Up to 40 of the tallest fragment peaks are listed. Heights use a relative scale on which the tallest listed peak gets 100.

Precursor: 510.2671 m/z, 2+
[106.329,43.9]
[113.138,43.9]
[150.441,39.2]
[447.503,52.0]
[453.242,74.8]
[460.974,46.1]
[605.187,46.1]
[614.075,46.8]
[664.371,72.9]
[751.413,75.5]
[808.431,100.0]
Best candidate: GGPGSVYNLR
Confidence in the match: 90%
Calculated mass: 1018.5196 Da | Bonds covered: 4 of 9 | Source protein: Amidohydrolase (CPZ25_017070, A0A4P9CDF5) | Taxon: Eubacterium maltosivorans | Order not shown by the fragments: V6-R10
Fragment ions:
m/z 664.37: y5
m/z 751.41: y6
m/z 808.43: y7
m/z 453.24: y8^2+

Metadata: Sample organism: Eubacterium maltosivorans. Experimental condition: material: cells; medium: basal medium with 2.5 g/L peptone and 2.5 g/L yeast extract; treatment: choline; dose: 20 mM; time: late exponential phase. Peptides were produced with trypsin as the protease. Instrument and fragmentation method: Orbitrap Exploris 480, HCD.